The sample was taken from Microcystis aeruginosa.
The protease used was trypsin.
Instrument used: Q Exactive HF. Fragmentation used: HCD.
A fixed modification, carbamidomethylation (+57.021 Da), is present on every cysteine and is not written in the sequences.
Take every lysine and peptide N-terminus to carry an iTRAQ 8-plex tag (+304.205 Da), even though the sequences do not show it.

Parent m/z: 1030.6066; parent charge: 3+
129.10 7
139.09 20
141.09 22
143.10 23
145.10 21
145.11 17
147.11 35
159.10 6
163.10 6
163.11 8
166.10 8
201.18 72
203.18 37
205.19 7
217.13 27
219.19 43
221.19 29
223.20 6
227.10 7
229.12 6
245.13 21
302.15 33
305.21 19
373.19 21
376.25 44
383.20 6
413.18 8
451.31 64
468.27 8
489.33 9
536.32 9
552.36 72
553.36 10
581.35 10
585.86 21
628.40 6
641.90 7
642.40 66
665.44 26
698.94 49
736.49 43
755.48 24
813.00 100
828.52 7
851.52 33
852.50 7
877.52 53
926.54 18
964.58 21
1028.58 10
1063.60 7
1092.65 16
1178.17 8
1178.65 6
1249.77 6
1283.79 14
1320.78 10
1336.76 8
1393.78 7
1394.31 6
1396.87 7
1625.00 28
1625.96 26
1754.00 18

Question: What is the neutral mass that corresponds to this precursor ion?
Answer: (m/z − 1.00728) × 3 = 3088.798 Da.

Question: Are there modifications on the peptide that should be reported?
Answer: No modification to report.

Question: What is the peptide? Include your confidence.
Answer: {"ALSIRPEVLILDEPFGALDAITK": "almost certain, 99%"}

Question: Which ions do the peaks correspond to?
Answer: internal PF-28 (217.13), internal PE (227.10), internal EV (229.12), internal PF (245.13), internal PFG (302.15), intact tag (305.21), internal PFGA (373.19), b1 (376.25), y1 (451.31), b2 (489.33), b7^2+ (536.32), y2 (552.36), b8^2+ (585.86), b9^2+ (642.40), y3 (665.44), b10^2+ (698.94), y4 (736.49), b11^2+ (755.48), b12^2+ (813.00), b5-17 (828.52), y5 (851.52), b13^2+ (877.52), y6 (964.58), b17^2+ (1063.60), y8 (1092.65), b9 (1283.79), y10 (1336.76), b10 (1396.87), b12 (1625.00), b13 (1754.00)

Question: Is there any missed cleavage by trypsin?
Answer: None.